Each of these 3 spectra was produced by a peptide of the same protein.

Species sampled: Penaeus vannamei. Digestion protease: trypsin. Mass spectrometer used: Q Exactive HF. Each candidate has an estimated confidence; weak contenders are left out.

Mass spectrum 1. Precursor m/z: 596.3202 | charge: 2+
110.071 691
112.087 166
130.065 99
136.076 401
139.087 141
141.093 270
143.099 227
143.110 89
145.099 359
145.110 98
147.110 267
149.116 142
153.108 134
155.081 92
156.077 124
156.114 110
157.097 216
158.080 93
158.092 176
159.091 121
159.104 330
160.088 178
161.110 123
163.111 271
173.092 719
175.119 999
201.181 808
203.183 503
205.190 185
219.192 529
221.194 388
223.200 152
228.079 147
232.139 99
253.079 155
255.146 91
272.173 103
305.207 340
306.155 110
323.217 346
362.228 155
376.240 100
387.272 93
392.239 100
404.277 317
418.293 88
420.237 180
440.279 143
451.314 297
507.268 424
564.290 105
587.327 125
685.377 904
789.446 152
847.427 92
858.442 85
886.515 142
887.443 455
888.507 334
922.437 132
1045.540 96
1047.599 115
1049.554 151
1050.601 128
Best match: (+304.21)-SDGPWLGR - high
Labelled peaks: imm. R-NH3 = 112.087, y1-NH3 = 158.092, imm. W = 159.091, y1 = 175.119, y2 = 232.139, b1 = 392.239, b2 = 507.268, b3 = 564.290, parent-H2O^2 = 587.327, y6 = 685.377, b5 = 847.427

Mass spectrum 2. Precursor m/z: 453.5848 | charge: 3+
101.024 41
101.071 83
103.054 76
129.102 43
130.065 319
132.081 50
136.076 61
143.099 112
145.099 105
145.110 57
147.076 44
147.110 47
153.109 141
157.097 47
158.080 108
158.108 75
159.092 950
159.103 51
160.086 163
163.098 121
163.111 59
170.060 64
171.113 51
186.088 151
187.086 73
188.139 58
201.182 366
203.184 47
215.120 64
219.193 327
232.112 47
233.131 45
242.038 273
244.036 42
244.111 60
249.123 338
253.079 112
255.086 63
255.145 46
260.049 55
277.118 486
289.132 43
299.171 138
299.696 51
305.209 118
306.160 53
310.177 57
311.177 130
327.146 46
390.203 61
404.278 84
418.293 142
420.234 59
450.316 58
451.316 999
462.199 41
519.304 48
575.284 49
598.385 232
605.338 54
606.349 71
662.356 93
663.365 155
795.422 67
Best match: FEIGQWFK(+304.21) - high
Labelled peaks: imm. Q = 101.071, imm. W = 159.092, a2 = 249.123, b2 = 277.118, int IGQ = 299.171, y2^2 = 299.696, b3 = 390.203, y1 = 451.316, b5 = 575.284, y2 = 598.385, y7^2 = 606.349

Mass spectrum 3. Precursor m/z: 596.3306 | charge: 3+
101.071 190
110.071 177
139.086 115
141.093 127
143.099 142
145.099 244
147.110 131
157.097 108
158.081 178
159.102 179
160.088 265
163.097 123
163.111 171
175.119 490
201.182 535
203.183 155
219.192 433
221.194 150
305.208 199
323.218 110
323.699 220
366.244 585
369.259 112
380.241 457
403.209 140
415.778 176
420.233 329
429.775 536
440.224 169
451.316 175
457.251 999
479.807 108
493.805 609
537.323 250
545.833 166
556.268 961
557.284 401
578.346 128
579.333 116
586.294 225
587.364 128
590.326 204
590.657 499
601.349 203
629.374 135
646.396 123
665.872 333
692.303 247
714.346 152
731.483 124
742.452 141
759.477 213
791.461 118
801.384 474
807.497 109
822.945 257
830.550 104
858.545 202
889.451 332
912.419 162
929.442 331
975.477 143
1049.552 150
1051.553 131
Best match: (+304.21)-RGQIVQSQEPANR - high
Labelled peaks: imm. Q = 101.071, y1 = 175.119, b3^2 = 323.699, b4^2 = 380.241, b5^2 = 429.775, y4-NH3 = 440.224, y4 = 457.251, b6^2 = 493.805, b7^2 = 537.323, y5 = 586.294, parent-H2O^3 = 590.326, parent-NH3^3 = 590.657, b8^2 = 601.349, b3-NH3 = 629.374, b3 = 646.396, b9^2 = 665.872, y6 = 714.346, a4 = 731.483, b4-NH3 = 742.452, b4 = 759.477, y7 = 801.384, a5 = 830.550, b5 = 858.545, y8-NH3 = 912.419, y8 = 929.442

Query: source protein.
Putative basement membrane-specific heparan sulfate proteoglycan core protein-like (C7M84_024879, A0A423TZT5).

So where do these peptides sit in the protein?
FEIGQWFK (20-27), RGQIVQSQEPANR (32-44), SDGPWLGR (119-126).

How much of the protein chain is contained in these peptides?
The covered part amounts to 29 of 690 residues (4%).